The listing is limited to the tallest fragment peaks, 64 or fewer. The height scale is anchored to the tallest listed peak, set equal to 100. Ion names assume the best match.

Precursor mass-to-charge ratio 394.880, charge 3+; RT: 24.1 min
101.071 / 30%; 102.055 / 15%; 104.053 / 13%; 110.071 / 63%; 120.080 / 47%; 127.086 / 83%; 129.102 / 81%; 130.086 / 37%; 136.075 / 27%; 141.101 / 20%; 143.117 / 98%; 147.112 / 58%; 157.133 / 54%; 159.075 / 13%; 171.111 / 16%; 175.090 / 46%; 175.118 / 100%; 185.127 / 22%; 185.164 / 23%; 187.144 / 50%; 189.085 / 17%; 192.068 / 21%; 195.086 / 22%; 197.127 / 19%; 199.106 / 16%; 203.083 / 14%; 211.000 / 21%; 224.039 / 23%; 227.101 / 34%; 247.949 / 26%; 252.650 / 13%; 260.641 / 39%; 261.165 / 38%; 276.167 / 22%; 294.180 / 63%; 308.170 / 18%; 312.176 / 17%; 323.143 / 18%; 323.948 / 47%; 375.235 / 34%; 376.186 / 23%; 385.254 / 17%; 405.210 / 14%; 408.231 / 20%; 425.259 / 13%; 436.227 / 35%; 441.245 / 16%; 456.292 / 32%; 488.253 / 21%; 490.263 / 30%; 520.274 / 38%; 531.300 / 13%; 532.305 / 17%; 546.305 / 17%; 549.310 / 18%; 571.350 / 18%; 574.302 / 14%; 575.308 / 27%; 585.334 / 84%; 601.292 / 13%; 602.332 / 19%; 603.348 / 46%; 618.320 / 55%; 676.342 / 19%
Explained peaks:
147.112 → y1
294.180 → y2
520.274 → y4
260.641 → y4 2+
171.111 → b2
308.170 → b3
436.227 → b4
549.310 → b5
129.102 → y1-H2O
130.086 → y1-NH3
276.167 → y2-H2O
405.210 → y3-H2O
531.300 → b5-H2O
143.117 → a2
408.231 → a4
323.143 → int. GHQ
101.071 → immonium Q
102.055 → immonium E
110.071 → immonium H
120.080 → immonium F
First choice: LGHQINPEFK
Certainty: 99%
Close rivals: none found
PTMs: none
Monoisotopic mass: 1181.6193 Da
Bond coverage: 7 of 9
Neutral mass: 1181.618 Da
Residues the ladder does not order: L1-G2, P7-E8

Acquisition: Enzyme used for proteolysis: trypsin. Spectra were acquired on Q Exactive HF.